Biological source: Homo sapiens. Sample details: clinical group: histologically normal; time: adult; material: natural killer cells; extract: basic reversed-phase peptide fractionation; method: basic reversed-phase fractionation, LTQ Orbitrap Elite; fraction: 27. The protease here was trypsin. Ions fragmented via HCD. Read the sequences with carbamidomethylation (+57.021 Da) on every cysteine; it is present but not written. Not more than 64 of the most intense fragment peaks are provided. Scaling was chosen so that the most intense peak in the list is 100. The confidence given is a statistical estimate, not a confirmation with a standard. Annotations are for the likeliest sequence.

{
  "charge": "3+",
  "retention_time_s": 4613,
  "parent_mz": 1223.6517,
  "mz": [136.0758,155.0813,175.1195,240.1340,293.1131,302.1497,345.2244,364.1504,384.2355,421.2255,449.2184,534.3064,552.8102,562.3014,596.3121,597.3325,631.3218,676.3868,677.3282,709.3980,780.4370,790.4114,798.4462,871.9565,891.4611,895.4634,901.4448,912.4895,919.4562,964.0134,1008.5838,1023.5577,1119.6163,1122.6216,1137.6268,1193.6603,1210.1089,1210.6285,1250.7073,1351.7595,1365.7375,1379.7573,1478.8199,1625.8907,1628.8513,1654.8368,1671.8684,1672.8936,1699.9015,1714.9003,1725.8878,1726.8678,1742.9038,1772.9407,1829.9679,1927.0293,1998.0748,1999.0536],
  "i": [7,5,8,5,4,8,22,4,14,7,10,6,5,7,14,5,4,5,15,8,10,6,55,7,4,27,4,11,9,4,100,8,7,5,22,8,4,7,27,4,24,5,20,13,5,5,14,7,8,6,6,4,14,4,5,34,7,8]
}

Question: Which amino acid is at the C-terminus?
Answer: Residue: arginine (R).

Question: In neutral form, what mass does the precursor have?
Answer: Computed: 3667.933 Da. Method: (m/z − 1.00728) × 3.

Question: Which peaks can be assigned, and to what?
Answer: y1 175.12; y3 345.22; y8 798.45; y10 1008.58; y11 1137.63; y12 1250.71; y13 1365.74; y14 1478.82; y15 1625.89; y16 1772.94; y17 1829.97; y18 1927.03; y18(2+) 964.01; y19 1998.07; b3 384.24; b5 596.31; b6 709.40; b7 780.44; b8 895.46; b9 1023.56; b10 1122.62; b11 1193.66; b11(2+) 597.33; b13 1379.76; b15 1671.87; b16 1742.90; b16(2+) 871.96; b22(2+) 1210.11; y11-H2O 1119.62; b10-H2O(2+) 552.81; b15-NH3 1654.84; b16-NH3 1725.89; a13 1351.76; a16 1714.90; internal PG 155.08; internal YE 293.11; internal PGF 302.15; internal YEA 364.15; internal PGFF 449.22; internal PGFFL 562.30; internal PGFFLD 677.33; Y immonium 136.08

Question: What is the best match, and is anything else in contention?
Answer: (carb)-ALRPDLADKVASVYEAPGFFLDLEPIPGALDAVR, probability 0.99

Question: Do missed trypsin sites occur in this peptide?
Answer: Count: 1. Location: after K9.

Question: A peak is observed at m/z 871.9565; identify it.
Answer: The annotation at m/z 871.9565 is b16(2+), which stands for the first 16 residues (ALRPDLADKVASVYEA), charge 2+.

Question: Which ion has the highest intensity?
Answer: That's y10 at m/z 1008.5838, in other words the last 10 residues (PIPGALDAVR), charge 1+.

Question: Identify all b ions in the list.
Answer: b3, b5, b6, b7, b8, b9, b10, b11, b13, b15, b16 and b22.